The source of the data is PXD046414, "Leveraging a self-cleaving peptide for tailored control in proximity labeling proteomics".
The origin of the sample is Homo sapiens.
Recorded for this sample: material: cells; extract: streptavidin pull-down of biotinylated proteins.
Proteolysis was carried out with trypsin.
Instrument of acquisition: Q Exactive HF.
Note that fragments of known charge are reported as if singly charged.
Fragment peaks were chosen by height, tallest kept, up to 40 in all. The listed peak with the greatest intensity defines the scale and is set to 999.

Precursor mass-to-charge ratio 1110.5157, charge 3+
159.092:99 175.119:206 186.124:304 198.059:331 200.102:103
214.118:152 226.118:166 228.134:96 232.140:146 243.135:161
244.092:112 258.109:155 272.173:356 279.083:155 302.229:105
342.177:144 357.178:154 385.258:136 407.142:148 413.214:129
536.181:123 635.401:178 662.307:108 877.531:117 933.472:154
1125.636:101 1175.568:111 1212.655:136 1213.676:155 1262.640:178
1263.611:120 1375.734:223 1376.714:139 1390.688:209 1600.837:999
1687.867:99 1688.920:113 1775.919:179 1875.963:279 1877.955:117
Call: M[Oxidation]MQEVSENFENVTSSPQYSTFLEHIIPR
Match confidence: moderate
Other candidates: MM[Oxidation]QEVSENFENVTSSPQYSTFLEHIIPR [very low]
Same sequence; the site is what is uncertain.
Protein match: Transformation/transcription domain-associated protein (TRRAP, Q9Y4A5) | Position in protein: 41-68 | Protein's organism: Homo sapiens | Observed mass: 3328.525 Da
Identified fragments, assuming the first:
- y1, 175.119
- internal NV-CO, 186.124
- internal NV, 214.118
- internal PQ, 226.118
- internal LE, 243.135
- internal EN, 244.092
- internal QE, 258.109
- y2, 272.173
- b2, 279.083
- internal QEV, 357.178
- y3, 385.258
- b3, 407.142
- b4, 536.181
- y5, 635.401
- y7, 877.531
- y9, 1125.636
- y10, 1212.655
- y11, 1375.734
- y13, 1600.837
- y14, 1687.867
- y16, 1875.963